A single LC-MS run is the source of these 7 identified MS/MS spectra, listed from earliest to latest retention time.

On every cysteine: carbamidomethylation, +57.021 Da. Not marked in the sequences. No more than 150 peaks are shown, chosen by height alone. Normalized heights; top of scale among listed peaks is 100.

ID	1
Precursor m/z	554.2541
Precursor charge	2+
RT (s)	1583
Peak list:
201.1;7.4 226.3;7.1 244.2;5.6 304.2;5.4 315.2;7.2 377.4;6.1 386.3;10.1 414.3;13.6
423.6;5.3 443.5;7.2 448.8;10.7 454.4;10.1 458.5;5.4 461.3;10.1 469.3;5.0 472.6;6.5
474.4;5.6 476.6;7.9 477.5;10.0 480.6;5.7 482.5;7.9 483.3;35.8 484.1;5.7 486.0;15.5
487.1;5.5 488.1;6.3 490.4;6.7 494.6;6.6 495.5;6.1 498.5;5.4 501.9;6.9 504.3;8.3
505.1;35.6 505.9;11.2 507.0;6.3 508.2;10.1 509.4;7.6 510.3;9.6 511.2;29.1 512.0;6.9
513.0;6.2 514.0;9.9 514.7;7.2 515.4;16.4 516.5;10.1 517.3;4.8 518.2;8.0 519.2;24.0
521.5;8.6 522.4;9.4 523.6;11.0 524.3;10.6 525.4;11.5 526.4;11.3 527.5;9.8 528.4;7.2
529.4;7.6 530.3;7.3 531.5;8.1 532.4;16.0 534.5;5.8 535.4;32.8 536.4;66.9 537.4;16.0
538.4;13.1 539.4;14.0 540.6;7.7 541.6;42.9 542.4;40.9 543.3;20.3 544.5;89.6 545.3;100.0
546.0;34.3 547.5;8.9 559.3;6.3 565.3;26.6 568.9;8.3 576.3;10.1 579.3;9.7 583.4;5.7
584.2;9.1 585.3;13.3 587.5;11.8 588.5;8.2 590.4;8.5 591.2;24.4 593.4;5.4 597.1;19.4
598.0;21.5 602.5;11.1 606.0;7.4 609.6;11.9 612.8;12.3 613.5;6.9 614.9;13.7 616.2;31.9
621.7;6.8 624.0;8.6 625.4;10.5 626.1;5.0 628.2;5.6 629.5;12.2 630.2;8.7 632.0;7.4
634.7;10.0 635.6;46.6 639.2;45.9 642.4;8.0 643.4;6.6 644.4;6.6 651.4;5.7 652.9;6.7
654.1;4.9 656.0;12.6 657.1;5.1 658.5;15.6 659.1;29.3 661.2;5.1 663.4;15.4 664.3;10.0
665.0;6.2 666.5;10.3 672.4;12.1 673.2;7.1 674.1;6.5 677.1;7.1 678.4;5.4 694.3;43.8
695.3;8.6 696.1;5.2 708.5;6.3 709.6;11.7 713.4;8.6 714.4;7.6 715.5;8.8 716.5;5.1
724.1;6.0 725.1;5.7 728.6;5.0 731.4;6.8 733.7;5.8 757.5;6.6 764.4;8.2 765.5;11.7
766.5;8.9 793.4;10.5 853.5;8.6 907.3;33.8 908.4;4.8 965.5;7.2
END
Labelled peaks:
- y4, 508.2
- y5, 565.3
- y6, 694.3
- y7, 793.4
- y8, 907.3
- y8++, 454.4
- b2, 201.1
- b3, 315.2
- b4, 414.3
- b7, 731.4
- a4, 386.3
- prec-H2O++, 545.3
- y6 M+1, 695.3
- y8 M+1, 908.4
Proposed sequence: AENVEGMETK
Conf.: confident
Lower-ranked matches: none
Mods: none | Error: +2.0 ppm | Matched intensity: 15% | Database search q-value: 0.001

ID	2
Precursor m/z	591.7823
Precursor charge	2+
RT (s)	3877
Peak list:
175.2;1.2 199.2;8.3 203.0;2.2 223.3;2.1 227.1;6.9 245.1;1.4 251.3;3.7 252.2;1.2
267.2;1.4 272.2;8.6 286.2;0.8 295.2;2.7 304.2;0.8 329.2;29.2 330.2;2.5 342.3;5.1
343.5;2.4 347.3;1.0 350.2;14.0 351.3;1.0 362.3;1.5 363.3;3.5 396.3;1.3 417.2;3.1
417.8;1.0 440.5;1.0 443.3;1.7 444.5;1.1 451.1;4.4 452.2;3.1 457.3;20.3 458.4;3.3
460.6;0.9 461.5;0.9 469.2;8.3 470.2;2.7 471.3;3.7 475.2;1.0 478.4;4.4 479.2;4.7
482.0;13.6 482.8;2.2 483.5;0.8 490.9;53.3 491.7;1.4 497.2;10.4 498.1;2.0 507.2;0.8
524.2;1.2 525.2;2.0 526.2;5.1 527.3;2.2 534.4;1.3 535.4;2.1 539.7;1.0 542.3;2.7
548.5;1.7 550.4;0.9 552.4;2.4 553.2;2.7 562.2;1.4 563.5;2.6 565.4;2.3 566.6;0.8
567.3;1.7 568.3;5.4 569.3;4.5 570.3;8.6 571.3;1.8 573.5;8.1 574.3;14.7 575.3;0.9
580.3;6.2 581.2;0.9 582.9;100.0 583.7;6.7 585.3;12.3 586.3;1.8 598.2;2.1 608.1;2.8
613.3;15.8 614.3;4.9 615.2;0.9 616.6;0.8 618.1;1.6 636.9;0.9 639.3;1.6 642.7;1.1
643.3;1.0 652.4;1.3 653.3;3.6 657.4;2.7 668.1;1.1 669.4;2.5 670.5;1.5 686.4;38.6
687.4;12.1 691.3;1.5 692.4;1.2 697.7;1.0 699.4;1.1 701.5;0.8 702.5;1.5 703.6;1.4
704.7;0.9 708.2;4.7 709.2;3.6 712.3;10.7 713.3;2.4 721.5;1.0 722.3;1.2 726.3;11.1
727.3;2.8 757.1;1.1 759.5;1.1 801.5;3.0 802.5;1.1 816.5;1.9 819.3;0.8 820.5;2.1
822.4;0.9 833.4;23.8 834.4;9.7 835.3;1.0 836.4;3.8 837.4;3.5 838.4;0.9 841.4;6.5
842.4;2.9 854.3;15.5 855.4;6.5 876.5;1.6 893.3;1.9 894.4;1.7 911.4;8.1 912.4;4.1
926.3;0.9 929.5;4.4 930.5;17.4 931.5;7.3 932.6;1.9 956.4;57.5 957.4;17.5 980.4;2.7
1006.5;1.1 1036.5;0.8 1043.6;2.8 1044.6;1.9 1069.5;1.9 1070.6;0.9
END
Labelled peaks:
- y2, 272.2
- y3, 329.2
- y4, 457.3
- y5, 585.3
- y6, 686.4
- y7, 833.4
- y7++, 417.2
- y8++, 490.9
- b2, 203.0
- b3, 350.2
- b4, 497.2
- b5, 598.2
- b6, 726.3
- b7, 854.3
- b8, 911.4
- y5-NH3, 568.3
- y6-NH3, 669.4
- y8-H2O++, 482.0
- b4-H2O, 479.2
- b5-H2O, 580.3
- b7-H2O, 836.4
- a4, 469.2
- a5, 570.3
- prec-H2O++, 582.9
- b3 M+1, 351.3
- y4 M+1, 458.4
- b4 M+1, 498.1
- b5-H2O M+1, 581.2
- y5 M+1, 586.3
- y6 M+1, 687.4
- b6 M+1, 727.3
- y7 M+1, 834.4
- b7 M+1, 855.4
- b8 M+1, 912.4
Proposed sequence: SDFFTQQGPR
Conf.: confident
Lower-ranked matches: none
Mods: none | Error: +3.0 ppm | Matched intensity: 55% | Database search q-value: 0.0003

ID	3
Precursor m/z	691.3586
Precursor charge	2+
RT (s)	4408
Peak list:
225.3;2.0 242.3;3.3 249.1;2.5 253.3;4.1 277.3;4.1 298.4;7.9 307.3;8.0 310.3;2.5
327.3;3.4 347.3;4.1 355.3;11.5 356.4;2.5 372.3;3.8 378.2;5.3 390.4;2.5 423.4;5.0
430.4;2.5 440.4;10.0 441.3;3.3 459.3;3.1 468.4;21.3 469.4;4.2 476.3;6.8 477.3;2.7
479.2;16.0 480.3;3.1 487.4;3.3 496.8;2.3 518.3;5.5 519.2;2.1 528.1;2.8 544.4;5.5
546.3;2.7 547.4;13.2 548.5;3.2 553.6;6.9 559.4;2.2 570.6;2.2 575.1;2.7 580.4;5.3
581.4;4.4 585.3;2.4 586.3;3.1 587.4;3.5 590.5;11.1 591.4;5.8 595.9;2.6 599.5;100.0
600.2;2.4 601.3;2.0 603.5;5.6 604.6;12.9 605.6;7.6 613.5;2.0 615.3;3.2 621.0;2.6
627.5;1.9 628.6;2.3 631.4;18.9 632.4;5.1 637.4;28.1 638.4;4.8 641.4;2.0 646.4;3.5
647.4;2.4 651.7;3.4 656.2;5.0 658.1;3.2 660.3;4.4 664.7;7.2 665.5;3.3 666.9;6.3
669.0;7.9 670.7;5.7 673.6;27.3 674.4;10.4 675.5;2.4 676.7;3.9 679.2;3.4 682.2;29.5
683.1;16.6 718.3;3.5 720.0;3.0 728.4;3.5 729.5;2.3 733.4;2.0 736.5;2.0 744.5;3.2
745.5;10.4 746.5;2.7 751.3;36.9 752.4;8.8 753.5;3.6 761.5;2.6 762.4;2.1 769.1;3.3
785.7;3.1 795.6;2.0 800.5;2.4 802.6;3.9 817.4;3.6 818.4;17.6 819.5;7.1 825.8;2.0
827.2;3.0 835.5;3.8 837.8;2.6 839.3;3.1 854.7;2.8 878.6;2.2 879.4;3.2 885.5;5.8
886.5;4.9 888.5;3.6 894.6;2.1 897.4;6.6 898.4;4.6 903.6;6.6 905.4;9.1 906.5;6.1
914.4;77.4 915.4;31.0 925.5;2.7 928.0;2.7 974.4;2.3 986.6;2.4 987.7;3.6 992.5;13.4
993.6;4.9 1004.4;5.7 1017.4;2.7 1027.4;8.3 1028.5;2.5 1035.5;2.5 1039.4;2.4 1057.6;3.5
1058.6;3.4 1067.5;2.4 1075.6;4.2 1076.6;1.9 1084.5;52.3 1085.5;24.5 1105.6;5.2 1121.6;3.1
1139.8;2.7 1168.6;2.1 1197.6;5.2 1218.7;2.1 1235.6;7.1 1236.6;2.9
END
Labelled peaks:
- y3, 378.2
- y4, 479.2
- y5, 580.4
- y6, 637.4
- y7, 751.3
- y8, 914.4
- y9, 1027.4
- y10, 1084.5
- y11, 1197.6
- y11++, 599.5
- b4, 355.3
- b5, 468.4
- b6, 631.4
- b7, 745.5
- b8, 802.6
- b9, 903.6
- b11, 1075.6
- b12, 1235.6
- y7-H2O, 733.4
- y8-NH3, 897.4
- y10-NH3, 1067.5
- y11-H2O++, 590.5
- b6-H2O, 613.5
- b7-NH3, 728.4
- b9-H2O, 885.5
- b10-H2O, 986.6
- b11-H2O, 1057.6
- a5, 440.4
- prec-H2O++, 682.2
- b4 M+1, 356.4
- b5 M+1, 469.4
- y4 M+1, 480.3
- b6 M+1, 632.4
- y6 M+1, 638.4
- b7 M+1, 746.5
- y7 M+1, 752.4
- y8-NH3 M+1, 898.4
- y8 M+1, 915.4
- y9 M+1, 1028.5
- b11 M+1, 1076.6
- y10 M+1, 1085.5
- b12 M+1, 1236.6
Proposed sequence: ALIGLYNGTTACK
Conf.: confident
Lower-ranked matches: none
Mods: only the fixed ones | Error: -3.2 ppm | Matched intensity: 55% | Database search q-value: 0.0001

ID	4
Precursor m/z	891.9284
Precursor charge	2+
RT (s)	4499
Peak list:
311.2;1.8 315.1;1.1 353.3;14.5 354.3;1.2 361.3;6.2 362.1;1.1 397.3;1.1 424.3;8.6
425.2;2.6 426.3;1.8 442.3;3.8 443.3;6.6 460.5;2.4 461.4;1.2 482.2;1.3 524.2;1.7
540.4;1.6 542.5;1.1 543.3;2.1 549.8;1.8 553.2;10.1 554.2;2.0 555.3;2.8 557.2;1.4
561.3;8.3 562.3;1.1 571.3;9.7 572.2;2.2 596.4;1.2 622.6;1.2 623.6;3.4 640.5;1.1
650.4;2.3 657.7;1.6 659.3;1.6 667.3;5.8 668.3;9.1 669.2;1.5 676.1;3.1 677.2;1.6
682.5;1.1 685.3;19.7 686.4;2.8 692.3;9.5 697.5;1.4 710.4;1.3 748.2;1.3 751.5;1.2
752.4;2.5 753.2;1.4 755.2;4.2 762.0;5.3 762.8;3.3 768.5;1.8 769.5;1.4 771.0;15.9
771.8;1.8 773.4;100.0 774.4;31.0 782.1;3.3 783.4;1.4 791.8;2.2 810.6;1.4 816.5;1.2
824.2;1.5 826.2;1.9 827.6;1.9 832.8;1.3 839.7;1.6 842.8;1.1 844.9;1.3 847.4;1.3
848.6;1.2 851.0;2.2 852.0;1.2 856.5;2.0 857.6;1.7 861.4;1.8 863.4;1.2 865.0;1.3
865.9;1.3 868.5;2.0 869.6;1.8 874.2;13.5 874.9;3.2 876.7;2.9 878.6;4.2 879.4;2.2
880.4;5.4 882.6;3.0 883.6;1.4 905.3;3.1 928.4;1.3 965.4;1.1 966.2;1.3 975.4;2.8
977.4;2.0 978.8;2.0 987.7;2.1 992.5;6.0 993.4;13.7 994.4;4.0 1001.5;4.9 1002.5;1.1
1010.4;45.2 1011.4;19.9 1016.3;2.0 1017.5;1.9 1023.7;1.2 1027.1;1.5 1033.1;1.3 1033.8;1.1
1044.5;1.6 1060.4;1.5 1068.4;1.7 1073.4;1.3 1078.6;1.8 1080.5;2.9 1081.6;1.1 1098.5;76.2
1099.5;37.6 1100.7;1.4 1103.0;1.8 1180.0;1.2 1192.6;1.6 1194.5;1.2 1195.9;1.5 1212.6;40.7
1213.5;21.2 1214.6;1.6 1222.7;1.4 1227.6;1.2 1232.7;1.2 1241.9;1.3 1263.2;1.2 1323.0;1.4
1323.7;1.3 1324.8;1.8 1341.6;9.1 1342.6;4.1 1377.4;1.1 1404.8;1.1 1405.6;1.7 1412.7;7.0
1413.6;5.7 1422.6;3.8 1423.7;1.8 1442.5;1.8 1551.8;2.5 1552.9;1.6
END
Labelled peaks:
- y3, 361.3
- y5, 561.3
- y7, 773.4
- y9, 1001.5
- y10, 1098.5
- y11, 1212.6
- y12, 1341.6
- y13, 1412.7
- y14++, 771.0
- b5, 571.3
- b6, 685.3
- b9, 1010.4
- b13, 1422.6
- b14, 1551.8
- y4-NH3, 443.3
- y10-H2O, 1080.5
- b3-H2O, 353.3
- b4-H2O, 424.3
- b5-H2O, 553.2
- b6-H2O, 667.3
- b6-NH3, 668.3
- b8-H2O, 879.4
- b8-NH3, 880.4
- b9-H2O, 992.5
- b9-NH3, 993.4
- y3 M+1, 362.1
- b5-H2O M+1, 554.2
- y5 M+1, 562.3
- b5 M+1, 572.2
- b6-NH3 M+1, 669.2
- b6 M+1, 686.4
- y7 M+1, 774.4
- b9-NH3 M+1, 994.4
- y9 M+1, 1002.5
- b9 M+1, 1011.4
- y10 M+1, 1099.5
- y11 M+1, 1213.5
- y12 M+1, 1342.6
- y13 M+1, 1413.6
- b13 M+1, 1423.7
- b14 M+1, 1552.9
Proposed sequence: EIQAENPDLPDTVEGR
Conf.: confident
Lower-ranked matches: none
Mods: none | Error: -0.5 ppm | Matched intensity: 73% | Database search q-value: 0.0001

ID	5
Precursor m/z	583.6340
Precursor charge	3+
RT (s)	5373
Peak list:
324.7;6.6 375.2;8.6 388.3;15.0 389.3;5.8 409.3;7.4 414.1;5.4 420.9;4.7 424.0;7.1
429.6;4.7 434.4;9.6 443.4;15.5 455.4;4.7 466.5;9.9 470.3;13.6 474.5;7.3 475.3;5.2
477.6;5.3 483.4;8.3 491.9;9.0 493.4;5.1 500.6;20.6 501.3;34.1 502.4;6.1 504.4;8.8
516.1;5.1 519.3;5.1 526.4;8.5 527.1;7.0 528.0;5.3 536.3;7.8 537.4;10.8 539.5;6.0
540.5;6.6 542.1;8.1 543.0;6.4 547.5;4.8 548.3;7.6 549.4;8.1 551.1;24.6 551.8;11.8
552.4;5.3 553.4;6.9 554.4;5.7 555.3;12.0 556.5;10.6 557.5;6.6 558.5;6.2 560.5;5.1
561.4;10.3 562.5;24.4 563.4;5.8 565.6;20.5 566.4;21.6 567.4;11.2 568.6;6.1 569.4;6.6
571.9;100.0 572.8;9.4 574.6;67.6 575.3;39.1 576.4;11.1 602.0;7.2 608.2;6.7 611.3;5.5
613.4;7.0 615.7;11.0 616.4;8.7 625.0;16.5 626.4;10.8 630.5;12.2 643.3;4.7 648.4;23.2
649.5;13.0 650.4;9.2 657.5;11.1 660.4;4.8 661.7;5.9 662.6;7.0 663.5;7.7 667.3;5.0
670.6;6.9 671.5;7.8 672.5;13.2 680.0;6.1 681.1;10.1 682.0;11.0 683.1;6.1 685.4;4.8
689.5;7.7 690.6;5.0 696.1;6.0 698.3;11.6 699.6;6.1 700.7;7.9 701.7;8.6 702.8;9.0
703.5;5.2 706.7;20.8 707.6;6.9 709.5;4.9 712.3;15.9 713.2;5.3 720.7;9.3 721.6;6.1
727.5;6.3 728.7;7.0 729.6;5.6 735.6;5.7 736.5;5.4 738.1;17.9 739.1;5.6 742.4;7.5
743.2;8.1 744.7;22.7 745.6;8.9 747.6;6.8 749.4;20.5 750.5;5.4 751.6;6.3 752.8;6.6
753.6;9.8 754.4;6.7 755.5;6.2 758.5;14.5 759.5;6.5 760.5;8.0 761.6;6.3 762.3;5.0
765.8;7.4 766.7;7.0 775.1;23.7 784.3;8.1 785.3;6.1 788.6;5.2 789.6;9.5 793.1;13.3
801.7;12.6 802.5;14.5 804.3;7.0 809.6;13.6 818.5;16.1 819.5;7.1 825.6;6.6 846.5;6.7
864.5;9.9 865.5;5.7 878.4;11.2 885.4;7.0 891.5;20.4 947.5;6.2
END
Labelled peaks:
- y3, 388.3
- y4, 501.3
- y5, 648.4
- y6, 749.4
- y7, 864.5
- y13++, 775.1
- y14++, 818.5
- b4, 409.3
- b7, 784.3
- b8, 885.4
- b8++, 443.4
- b11++, 625.0
- b13++, 738.1
- y4 M+1, 502.4
- y5 M+1, 649.5
- y6 M+1, 750.5
- y7 M+1, 865.5
Proposed sequence: LSAHPDYTDTFLLQK
Conf.: confident
Lower-ranked matches: none
Mods: none | Error: +1.2 ppm | Matched intensity: 16% | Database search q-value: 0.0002

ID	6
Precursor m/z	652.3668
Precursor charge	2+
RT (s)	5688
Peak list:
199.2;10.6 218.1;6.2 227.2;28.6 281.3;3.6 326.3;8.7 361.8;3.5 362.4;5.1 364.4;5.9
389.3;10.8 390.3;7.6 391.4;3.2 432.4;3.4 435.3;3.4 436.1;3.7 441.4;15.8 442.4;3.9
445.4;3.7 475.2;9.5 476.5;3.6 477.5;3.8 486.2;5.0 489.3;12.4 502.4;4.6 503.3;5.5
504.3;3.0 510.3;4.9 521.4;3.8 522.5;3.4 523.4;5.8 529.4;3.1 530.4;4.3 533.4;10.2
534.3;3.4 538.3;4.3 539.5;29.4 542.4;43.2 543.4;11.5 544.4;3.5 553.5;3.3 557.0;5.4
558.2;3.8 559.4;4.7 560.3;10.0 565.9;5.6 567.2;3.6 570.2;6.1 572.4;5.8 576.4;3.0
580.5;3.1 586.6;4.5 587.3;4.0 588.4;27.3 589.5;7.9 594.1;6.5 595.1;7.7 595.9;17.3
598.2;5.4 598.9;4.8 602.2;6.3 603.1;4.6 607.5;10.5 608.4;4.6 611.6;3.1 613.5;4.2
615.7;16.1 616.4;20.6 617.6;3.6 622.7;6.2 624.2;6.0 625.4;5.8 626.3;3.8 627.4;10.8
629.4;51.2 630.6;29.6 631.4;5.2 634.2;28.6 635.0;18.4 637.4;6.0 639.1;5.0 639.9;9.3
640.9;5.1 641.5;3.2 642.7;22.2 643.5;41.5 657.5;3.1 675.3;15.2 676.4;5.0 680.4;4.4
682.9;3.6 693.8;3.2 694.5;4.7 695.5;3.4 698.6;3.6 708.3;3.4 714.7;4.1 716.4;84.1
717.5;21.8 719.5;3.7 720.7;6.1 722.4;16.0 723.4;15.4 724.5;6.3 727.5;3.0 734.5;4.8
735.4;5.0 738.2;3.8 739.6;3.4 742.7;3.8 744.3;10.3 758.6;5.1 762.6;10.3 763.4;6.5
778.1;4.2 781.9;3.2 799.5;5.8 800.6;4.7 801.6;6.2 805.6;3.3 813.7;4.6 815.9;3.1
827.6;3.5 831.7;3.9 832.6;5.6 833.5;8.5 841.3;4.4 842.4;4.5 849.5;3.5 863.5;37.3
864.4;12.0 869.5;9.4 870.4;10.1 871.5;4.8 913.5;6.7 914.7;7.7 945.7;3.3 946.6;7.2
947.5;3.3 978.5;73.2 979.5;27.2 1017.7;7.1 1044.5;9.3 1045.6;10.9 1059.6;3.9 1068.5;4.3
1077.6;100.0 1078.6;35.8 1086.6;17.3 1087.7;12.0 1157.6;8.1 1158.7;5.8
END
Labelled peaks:
- y2, 218.1
- y4, 445.4
- y5, 542.4
- y6, 629.4
- y7, 716.4
- y8, 863.5
- y9, 978.5
- y10, 1077.6
- y10++, 539.5
- y11++, 595.9
- b2, 227.2
- b3, 326.3
- b4, 441.4
- b5, 588.4
- b6, 675.3
- b7, 762.6
- b10, 1086.6
- b11, 1157.6
- b6-H2O, 657.5
- a2, 199.2
- a5, 560.3
- prec-H2O++, 643.5
- b4 M+1, 442.4
- y5 M+1, 543.4
- b5 M+1, 589.5
- b6 M+1, 676.4
- y7 M+1, 717.5
- b7 M+1, 763.4
- y8 M+1, 864.4
- y9 M+1, 979.5
- y10 M+1, 1078.6
- b10 M+1, 1087.7
- b11 M+1, 1158.7
Proposed sequence: ILVDFSSPNIAK
Conf.: confident
Lower-ranked matches: none
Mods: none | Error: +0.5 ppm | Matched intensity: 52% | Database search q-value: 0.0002

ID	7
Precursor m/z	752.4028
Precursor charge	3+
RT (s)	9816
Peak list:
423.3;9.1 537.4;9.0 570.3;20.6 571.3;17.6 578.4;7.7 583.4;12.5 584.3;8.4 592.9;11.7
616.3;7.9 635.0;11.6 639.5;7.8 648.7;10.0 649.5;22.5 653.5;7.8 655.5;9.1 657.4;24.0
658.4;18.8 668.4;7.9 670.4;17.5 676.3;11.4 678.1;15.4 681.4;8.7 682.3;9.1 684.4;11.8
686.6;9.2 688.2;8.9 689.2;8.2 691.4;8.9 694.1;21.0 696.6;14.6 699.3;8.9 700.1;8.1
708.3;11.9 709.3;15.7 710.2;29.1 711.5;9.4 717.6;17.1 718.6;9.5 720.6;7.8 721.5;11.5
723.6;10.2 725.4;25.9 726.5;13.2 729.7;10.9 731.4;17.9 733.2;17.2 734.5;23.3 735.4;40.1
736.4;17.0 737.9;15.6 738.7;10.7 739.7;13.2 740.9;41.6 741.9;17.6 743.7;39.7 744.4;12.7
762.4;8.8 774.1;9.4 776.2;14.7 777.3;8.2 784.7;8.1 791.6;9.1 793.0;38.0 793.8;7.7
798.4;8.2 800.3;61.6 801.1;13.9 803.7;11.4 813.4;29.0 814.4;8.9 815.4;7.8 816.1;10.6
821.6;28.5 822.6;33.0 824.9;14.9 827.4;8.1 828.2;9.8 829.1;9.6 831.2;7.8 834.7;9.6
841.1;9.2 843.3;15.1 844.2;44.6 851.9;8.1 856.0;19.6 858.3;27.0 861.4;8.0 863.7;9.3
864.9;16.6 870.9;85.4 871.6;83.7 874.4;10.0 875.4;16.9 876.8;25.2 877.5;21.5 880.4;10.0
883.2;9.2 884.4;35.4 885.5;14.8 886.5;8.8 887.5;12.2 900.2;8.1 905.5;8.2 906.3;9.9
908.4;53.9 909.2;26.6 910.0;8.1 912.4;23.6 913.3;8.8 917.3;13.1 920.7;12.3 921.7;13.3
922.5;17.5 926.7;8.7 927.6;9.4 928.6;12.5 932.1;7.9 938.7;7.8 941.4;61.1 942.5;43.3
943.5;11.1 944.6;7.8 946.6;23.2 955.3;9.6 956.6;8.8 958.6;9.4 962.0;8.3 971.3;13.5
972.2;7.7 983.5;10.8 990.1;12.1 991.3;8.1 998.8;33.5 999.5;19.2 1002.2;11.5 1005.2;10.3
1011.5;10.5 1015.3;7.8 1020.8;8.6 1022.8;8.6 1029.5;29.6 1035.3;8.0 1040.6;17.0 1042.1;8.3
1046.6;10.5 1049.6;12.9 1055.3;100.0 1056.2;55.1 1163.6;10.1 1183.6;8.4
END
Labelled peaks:
- y3, 423.3
- y4, 570.3
- y5, 657.4
- y7, 884.4
- y8, 941.4
- y15++, 822.6
- b7, 725.4
- b16++, 800.3
- b19++, 998.8
- b20++, 1055.3
- b7 M+1, 726.5
- y7 M+1, 885.5
- y8 M+1, 942.5
Proposed sequence: VVALDNINTSSSIGQVSFYIK
Conf.: confident
Lower-ranked matches: none
Mods: none | Error: +0.9 ppm | Matched intensity: 19% | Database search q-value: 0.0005

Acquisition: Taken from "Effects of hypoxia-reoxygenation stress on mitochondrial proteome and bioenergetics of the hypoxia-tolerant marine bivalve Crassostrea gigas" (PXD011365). The sample originates from Magallana gigas. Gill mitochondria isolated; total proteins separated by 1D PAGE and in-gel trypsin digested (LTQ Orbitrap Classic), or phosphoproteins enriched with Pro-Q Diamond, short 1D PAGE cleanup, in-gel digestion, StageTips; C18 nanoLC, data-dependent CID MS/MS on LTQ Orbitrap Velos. The digestion used trypsin. MS/MS fragmentation: CID. Fragments were measured at unit resolution, so match them within 0.5 m/z.